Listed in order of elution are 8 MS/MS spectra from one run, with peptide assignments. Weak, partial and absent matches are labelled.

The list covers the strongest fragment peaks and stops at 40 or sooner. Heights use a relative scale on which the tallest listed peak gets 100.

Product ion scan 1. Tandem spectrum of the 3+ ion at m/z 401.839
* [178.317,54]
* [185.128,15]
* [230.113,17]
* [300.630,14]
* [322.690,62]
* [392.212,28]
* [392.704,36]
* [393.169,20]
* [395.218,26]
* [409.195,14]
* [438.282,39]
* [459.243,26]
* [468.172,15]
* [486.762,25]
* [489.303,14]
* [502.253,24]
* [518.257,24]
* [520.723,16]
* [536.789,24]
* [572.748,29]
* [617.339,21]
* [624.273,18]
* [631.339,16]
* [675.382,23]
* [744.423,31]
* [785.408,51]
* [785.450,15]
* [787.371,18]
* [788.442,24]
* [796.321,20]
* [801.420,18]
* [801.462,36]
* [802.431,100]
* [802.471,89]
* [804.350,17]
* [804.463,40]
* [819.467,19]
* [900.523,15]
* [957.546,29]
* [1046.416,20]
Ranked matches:
#1 YGDDRDGSYR, probability 0.90
Calculated mass: 1202.4952 Da
Annotated peaks:
409.195 → z3+
468.172 → c4+
520.723 → y9++
624.273 → c5+
796.321 → c7+
1046.416 → c9+

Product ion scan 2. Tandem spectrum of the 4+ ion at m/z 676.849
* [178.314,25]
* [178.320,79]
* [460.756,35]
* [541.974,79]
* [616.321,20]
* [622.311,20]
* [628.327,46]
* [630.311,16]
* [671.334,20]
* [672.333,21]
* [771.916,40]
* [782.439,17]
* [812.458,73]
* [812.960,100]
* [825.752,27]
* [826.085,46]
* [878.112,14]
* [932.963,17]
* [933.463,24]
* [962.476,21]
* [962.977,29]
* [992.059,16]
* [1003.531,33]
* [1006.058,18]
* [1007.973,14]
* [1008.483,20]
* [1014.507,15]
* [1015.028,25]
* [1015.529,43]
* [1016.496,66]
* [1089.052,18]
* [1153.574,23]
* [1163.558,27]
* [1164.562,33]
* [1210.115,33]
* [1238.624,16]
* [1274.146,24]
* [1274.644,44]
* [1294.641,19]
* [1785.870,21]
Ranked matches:
#1 GGVNFSHVFGSGLPPSASAHRPELAGR, probability 0.90
Calculated mass: 2703.3630 Da
Annotated peaks:
630.311 → b13++
771.916 → z15++
782.439 → z7+
825.752 → z24+++
826.085 → z24+++ M+1
962.476 → c9+
1003.531 → y20++
1089.052 → c22++
1153.574 → c23++
1163.558 → c12+
1164.562 → c12+ M+1
1210.115 → c24++
1274.146 → c26++
1274.644 → c26++ M+1
1785.870 → c19-H+

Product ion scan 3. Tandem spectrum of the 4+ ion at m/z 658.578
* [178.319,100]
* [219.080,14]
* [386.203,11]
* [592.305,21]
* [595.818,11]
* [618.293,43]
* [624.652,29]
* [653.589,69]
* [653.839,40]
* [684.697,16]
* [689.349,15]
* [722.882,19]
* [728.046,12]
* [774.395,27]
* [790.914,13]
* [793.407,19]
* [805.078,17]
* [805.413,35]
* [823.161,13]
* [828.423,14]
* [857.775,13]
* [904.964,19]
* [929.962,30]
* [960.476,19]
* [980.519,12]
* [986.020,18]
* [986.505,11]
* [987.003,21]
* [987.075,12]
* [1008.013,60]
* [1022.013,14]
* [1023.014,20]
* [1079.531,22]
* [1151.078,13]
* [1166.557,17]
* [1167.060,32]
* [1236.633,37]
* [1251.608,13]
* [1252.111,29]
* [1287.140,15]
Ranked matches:
#1 AM(+15.99)PAVDRDYYLNRPLSFDSSAVK, probability 0.90
Calculated mass: 2630.2799 Da
Annotated peaks:
219.080 → b2+
595.818 → z11++
618.293 → c6+
774.395 → c7+
790.914 → z14++
805.078 → y21+++
805.413 → y21+++ M+1
904.964 → c15++
929.962 → z16++
1008.013 → z17++
1022.013 → c17++
1079.531 → c18++
1166.557 → c20++
1167.060 → c20++ M+1
1251.608 → c22++
1252.111 → c22++ M+1

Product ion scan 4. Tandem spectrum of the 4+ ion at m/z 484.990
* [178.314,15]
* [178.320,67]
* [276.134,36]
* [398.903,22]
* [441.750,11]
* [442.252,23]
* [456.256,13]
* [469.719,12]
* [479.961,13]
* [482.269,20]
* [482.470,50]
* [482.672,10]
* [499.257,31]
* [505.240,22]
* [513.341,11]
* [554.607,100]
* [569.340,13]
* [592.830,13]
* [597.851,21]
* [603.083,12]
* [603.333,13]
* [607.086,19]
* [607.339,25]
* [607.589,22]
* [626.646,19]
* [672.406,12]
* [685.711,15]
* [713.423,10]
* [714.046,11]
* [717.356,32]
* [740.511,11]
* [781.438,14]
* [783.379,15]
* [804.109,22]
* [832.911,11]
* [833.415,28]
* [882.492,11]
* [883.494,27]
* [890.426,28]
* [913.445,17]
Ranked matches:
#1 FQPDAIMHLAAESHVDR, probability 0.90
Calculated mass: 1935.9261 Da
Annotated peaks:
276.134 → b2+
499.257 → y9++
505.240 → c4+
554.607 → y15+++
717.356 → z13++
783.379 → c14++
832.911 → c15++
890.426 → c16++

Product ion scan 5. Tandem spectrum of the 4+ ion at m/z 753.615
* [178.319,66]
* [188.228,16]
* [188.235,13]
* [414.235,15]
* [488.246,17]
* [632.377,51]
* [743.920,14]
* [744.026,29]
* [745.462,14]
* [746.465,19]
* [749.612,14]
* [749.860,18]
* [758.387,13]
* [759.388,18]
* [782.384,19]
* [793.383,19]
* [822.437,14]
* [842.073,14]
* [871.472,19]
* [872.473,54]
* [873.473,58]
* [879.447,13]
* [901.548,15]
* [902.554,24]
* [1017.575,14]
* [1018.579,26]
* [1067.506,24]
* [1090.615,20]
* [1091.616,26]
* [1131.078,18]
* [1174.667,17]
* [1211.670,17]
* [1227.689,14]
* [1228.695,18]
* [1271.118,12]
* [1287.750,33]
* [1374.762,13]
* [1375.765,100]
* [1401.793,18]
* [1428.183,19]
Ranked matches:
#1 M(+15.99)MRPGEPPTKDAAETLFNNLFFSPER, probability 0.30
#2 MM(+15.99)RPGEPPTKDAAETLFNNLFFSPER, probability 0.30
#3 something else, probability 0.40
The fragments leave the site open.
Annotated peaks (best match):
488.246 → y4+
744.026 → b20+++
782.384 → y6+
842.073 → b22+++
879.447 → z7+
1067.506 → c19++
1271.118 → c22++

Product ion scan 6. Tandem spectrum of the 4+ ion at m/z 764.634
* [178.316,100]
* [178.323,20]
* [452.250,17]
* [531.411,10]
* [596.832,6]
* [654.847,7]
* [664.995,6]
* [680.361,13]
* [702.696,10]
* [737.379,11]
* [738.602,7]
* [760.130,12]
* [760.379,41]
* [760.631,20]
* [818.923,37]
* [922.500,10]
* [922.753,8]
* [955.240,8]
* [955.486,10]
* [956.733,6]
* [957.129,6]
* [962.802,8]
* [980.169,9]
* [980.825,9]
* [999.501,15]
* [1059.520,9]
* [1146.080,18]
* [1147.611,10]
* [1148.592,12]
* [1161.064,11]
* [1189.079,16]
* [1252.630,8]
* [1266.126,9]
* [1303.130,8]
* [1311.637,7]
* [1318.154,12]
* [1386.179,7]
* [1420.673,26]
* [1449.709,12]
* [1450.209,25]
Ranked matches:
#1 VATYDLQPEMSAPEVTDKIVDAIEHQR, probability 0.90
Calculated mass: 3054.4968 Da
Annotated peaks:
452.250 → c4+
596.832 → z10++
680.361 → c6+
737.379 → z6+
760.130 → parent-H2O++++
760.379 → parent-NH3++++
760.631 → parent-NH3++++ M+1
818.923 → z14++
957.129 → z25+++
1189.079 → z21++
1252.630 → c23++
1303.130 → z23++
1420.673 → c13+
1449.709 → c26++
1450.209 → c26++ M+1

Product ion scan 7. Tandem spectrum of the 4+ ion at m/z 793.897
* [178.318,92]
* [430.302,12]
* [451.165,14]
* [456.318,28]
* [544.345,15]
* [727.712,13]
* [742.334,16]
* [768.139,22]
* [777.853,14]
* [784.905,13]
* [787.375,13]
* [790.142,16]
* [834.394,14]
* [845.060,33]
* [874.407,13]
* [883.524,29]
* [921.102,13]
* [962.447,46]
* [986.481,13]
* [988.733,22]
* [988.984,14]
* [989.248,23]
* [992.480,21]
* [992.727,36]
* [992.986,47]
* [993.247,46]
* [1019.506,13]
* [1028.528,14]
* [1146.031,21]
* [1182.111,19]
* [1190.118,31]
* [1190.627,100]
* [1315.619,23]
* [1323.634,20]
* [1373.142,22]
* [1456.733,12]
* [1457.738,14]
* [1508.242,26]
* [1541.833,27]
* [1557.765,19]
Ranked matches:
#1 TVLVNLPENPWPELADWHAEDC(+57.02)AALRR, probability 0.90
Calculated mass: 3171.5560 Da
Annotated peaks:
430.302 → c4+
544.345 → c5+
742.334 → z12++
777.853 → z13++
834.394 → z14++
845.060 → y21+++
883.524 → c8+
1146.031 → z19++
1315.619 → z22++
1323.634 → y22++
1508.242 → c26++

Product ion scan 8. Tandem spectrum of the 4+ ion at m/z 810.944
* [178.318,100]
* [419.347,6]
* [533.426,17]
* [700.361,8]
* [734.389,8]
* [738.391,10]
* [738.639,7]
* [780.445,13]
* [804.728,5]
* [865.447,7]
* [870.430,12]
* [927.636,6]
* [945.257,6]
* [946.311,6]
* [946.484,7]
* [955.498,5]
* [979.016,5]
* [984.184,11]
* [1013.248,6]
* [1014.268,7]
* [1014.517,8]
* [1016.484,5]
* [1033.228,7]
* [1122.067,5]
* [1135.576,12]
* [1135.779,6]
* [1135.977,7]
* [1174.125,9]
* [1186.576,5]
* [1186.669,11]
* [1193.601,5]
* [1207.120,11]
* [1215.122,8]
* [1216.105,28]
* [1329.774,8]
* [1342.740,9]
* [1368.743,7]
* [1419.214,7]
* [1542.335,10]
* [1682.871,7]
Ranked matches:
#1 AGQVDADVPRPLEGIFRPSVQPYLISLFR, probability 0.60
#2 something else, probability 0.40
Annotated peaks:
780.445 → z13++
870.430 → c9+
1174.125 → c22++
1186.669 → z20++
1368.743 → c25++
1542.335 → c28++
1682.871 → c16+

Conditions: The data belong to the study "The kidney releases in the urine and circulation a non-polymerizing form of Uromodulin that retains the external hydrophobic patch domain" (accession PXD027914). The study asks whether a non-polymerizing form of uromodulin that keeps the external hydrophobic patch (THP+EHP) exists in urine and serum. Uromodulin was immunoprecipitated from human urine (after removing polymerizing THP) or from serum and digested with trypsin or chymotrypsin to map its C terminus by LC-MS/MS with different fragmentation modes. Recorded for this sample: organism: Homo sapiens; method: Orbitrap Fusion Lumos, trypsin digest, EThcD. Proteins were digested with trypsin. Fragment ions were generated by EThcD.